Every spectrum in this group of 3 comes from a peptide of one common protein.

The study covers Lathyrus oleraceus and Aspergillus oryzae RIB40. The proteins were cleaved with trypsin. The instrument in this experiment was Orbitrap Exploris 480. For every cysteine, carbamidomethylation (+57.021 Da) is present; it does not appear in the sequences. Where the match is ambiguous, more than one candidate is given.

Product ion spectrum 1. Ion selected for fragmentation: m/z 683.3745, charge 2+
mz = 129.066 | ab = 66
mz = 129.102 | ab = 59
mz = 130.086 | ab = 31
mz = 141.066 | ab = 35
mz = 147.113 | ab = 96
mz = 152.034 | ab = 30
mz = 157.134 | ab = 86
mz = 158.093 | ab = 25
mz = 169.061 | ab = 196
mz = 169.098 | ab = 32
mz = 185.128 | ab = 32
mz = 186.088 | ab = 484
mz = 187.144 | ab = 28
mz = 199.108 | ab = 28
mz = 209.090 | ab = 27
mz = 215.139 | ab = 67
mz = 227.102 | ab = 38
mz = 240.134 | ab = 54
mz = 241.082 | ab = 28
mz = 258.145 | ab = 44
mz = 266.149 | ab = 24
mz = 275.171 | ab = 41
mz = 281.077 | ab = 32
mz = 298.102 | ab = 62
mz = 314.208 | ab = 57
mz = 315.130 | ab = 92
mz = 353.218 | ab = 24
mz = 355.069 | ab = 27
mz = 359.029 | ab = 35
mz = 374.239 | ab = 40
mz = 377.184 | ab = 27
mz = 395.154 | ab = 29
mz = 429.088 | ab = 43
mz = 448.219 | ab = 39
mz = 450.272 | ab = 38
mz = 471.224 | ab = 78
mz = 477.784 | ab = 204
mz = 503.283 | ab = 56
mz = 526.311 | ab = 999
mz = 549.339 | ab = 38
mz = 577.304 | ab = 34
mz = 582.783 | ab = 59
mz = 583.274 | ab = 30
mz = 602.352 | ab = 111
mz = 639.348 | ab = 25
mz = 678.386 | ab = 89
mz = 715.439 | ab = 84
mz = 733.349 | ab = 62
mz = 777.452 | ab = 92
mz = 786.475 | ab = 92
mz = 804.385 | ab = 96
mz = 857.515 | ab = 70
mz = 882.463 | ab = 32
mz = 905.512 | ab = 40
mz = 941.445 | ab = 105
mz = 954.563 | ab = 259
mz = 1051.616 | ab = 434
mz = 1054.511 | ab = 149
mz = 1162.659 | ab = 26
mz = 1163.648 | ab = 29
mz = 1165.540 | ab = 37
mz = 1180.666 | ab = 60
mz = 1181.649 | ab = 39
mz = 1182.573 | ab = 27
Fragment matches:
mz,ion
526.311,y10 2+
186.088,b2
1051.616,y10
954.563,y9
477.784,y9 2+
169.061,b2-NH3
602.352,y5
147.113,y1
315.130,b3
786.475,y7
157.134,int AI-CO
715.439,y6
857.515,y8
298.102,b3-NH3
1180.666,y11
129.102,y1-H2O
503.283,y4
240.134,int PAA
258.145,y2-NH3
275.171,y2
374.239,y3
450.272,int PPAAI
549.339,int PPAAIV
227.102,int EP
185.128,int AI
169.098,int PA
130.086,y1-NH3
395.154,b4-NH3
199.108,int EP-CO
209.090,int EP-H2O
158.093,a2
353.218,int PAAI
266.149,int PPA
First choice: GQEPPAAIVEVQK, 0.99

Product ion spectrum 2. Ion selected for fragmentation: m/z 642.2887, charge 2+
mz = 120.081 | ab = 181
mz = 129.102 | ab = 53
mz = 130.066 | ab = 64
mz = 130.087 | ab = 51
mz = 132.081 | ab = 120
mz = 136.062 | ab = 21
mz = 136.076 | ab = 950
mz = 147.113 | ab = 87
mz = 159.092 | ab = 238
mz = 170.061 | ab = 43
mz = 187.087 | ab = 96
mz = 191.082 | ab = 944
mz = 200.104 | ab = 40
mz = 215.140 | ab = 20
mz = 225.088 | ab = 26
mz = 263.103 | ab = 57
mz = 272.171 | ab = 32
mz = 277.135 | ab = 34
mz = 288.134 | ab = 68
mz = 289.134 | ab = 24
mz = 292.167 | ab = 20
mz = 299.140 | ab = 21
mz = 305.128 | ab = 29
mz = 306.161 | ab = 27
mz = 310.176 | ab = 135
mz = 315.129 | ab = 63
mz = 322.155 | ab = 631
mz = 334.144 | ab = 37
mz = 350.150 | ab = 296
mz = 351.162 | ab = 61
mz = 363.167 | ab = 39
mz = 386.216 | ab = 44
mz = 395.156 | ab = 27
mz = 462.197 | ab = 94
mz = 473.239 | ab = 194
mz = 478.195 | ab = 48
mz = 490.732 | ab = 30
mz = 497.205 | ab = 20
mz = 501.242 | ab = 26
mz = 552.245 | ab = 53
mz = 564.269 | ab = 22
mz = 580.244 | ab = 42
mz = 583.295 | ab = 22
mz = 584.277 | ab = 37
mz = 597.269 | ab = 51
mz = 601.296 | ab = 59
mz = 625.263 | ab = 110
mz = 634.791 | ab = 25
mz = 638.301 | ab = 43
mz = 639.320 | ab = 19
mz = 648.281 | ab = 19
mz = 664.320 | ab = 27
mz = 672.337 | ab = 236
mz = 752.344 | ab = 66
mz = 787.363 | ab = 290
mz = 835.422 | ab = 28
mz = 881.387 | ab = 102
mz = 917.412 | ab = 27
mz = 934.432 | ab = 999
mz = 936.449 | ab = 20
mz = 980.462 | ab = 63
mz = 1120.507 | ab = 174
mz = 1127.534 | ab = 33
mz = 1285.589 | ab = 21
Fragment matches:
mz,ion
934.432,y7
136.076,Imm-Y
322.155,a2
350.150,b2
787.363,y6
159.092,Imm-W
672.337,y5
473.239,y3
120.081,Imm-F
1120.507,y8
310.176,y2
462.197,int FDAQ
147.113,y1
315.129,int DAQ
601.296,y4
263.103,int FD
129.102,y1-H2O
552.245,y8-NH3 2+
130.087,y1-NH3
478.195,int DAQY
200.104,int AQ
363.167,int AQY
584.277,y4-NH3
917.412,y7-NH3
292.167,y2-H2O
First choice: YWFDAQYYK, 0.99

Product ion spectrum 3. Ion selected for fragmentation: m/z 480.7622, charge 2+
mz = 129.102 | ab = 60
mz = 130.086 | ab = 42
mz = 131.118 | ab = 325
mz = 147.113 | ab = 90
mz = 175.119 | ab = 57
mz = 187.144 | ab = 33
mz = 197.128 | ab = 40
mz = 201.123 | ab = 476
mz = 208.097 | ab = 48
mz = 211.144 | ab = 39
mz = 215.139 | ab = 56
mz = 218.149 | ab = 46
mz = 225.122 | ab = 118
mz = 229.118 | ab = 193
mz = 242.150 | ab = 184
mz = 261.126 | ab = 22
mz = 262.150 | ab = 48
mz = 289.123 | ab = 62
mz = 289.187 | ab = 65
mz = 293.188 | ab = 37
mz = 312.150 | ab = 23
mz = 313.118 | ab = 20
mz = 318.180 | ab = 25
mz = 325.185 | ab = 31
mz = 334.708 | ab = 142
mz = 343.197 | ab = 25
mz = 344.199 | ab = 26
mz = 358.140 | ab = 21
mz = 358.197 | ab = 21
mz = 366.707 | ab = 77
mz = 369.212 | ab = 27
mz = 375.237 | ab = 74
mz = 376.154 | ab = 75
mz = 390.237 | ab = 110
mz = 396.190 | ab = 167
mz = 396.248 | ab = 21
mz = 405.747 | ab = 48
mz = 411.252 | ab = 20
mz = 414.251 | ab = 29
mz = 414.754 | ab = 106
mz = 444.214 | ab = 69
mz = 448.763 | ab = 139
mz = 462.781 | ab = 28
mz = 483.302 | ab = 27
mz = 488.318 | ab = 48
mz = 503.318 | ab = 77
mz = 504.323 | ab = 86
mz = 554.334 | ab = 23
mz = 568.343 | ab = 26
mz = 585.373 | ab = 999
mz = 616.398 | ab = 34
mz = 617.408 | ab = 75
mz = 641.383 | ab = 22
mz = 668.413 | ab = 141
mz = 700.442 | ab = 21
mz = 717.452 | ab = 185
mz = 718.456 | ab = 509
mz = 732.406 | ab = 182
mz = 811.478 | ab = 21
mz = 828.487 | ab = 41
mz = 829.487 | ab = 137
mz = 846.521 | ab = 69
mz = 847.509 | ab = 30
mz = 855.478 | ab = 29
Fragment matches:
mz,ion
585.373,y5
201.123,a2
229.118,b2
732.406,y6
334.708,y6-CH4SO 2+
668.413,y6-CH4SO
448.763,parent-CH4SO 2+
366.707,y6 2+
376.154,b3
375.237,y3
175.119,y1
488.318,y4
262.150,y2
293.188,y5 2+
568.343,y5-NH3
358.140,b3-H2O
358.197,y6-NH3 2+
First choice: DIM[+15.9949]PLISR, 0.99
Likely co-fragmented peptide: LQTLLTAAK (2+, m/z 479.80): y1 147.113, y2 218.149, b2 242.150, y3 289.187, b3 343.197, y4 390.237, y5 503.318, y6 616.398, y7 717.452

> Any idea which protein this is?
DNA, SC102 (AO090102000079, Q2UB76, Aspergillus oryzae).

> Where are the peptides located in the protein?
YWFDAQYYK (84-92), DIMPLISR (413-420), GQEPPAAIVEVQK (524-536).

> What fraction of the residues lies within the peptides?
5% of the protein: 30 of 573 residues.